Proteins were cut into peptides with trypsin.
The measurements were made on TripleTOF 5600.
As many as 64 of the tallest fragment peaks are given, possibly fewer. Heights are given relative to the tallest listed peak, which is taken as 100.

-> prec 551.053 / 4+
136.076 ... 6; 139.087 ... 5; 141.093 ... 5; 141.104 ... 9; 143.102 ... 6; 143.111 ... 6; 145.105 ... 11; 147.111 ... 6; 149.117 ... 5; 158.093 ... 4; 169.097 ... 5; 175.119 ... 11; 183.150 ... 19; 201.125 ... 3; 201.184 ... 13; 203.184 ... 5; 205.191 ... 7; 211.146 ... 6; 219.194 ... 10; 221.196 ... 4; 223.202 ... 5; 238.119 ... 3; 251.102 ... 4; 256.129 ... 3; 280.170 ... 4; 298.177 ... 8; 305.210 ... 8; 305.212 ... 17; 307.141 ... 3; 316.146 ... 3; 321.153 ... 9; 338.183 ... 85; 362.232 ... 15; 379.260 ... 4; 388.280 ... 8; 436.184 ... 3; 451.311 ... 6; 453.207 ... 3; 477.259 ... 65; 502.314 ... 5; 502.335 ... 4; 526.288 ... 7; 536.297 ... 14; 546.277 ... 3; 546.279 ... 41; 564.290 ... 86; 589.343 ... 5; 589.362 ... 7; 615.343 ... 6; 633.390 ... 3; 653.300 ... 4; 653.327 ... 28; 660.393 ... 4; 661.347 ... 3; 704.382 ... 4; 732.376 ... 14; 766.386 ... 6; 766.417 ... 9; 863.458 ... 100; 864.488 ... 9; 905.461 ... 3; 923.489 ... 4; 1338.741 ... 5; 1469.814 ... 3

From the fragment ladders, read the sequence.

A precursor at m/z 551.053 with charge 4+ means a neutral mass of 2200.183 Da.

Reading from the C-terminal end, the y series starts at water plus a proton (19.018):
y1 175.119: +156.101 = R
y2 338.183: +163.064 = Y
y3 453.207: +115.024 = D
y5 653.327: +200.120 = a gap consistent with L/I + S, or T + V
y6 766.417: +113.090 = L/I
y7 863.458: +97.041 = P
y? 1469.814: +606.356 = a gap of unknown composition
Subtracting the last y ion from MH+: 731.38 = a gap of unknown composition

For the b series, read from the N-terminus and start from a proton (1.007):
b1 362.232: +361.225 = G with the terminal +304.21
b2 477.259: +115.027 = D
b3 564.290: +87.031 = S
b4 661.347: +97.057 = P
b5 732.376: +71.029 = A
b? 1338.741: +606.365 = a gap of unknown composition

From these steps alone: [iTRAQ8plex]-GDSPA[606.365]PL[200.120]DYR. Read L as L or I.

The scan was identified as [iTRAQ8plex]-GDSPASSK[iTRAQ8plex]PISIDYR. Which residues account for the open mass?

Gap 606.365 -> SSK[iTRAQ8plex] (606.364)
Gap 200.120 -> SI (200.116)
Total: 2200.195 Da calculated, 2200.183 Da from the precursor.

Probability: 99%
Ion assignments: y7 (863.458) | b3 (564.290) | y2 (338.183) | b2 (477.259) | b3-18 (546.279) | y5 (653.327) | intact tag (305.212) | b1 (362.232) | b5 (732.376) | a3 (536.297) | y1 (175.119) | y2-17 (321.153) | y6 (766.417) | int. PIS (298.177) | int. PISID (526.288) | imm Y (136.076) | int. PA (169.097) | b8 (1338.741) | a5 (704.382) | y1-17 (158.093) | y3-17 (436.184) | y10 (1469.814) | int. SPA-18 (238.119) | y3 (453.207) | int. SPA (256.129) | b4 (661.347)